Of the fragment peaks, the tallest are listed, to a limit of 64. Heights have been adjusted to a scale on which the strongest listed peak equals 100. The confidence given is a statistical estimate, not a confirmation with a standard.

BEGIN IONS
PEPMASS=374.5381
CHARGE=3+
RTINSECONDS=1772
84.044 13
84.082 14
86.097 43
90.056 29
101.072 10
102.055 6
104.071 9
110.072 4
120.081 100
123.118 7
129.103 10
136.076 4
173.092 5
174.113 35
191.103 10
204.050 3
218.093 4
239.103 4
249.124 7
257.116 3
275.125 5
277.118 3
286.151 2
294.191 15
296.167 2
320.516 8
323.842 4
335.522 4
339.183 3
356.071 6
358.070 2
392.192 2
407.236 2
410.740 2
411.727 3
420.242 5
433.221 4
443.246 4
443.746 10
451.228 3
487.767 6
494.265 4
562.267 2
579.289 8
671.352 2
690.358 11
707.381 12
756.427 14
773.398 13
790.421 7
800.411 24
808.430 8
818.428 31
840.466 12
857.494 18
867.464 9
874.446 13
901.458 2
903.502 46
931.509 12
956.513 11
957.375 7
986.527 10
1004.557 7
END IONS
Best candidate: FEREKQLTA
Confidence in the match: 99%
Runners-up: -
Monoisotopic mass: 1120.5877 Da | Error: +4.3 ppm | Cleavages seen: 8 of 8 | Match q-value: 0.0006 | Protein match: Biogenesis of lysosome-related organelles complex 1 subunit 6 (BLOC1S6, Q9UL45) | Location: 158-166 | Neutral mass: 1120.592 Da
Assigned peaks: 84.04 imm E-H2O; 84.08 imm K-NH3; 86.10 imm L/I; 90.06 y1; 101.07 imm Q; 102.06 imm E; 120.08 imm F; 173.09 y2-H2O; 191.10 y2; 249.12 a2; 277.12 b2; 286.15 int. ER; 433.22 b3; 487.77 y8^2; 562.27 b4; 690.36 b5; 790.42 a6; 800.41 b6-H2O; 818.43 b6; 931.51 b7; 956.51 y8-H2O

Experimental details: The sample was taken from Homo sapiens. Digestion: none; peptides measured without protease treatment. Instrument = orbitrap.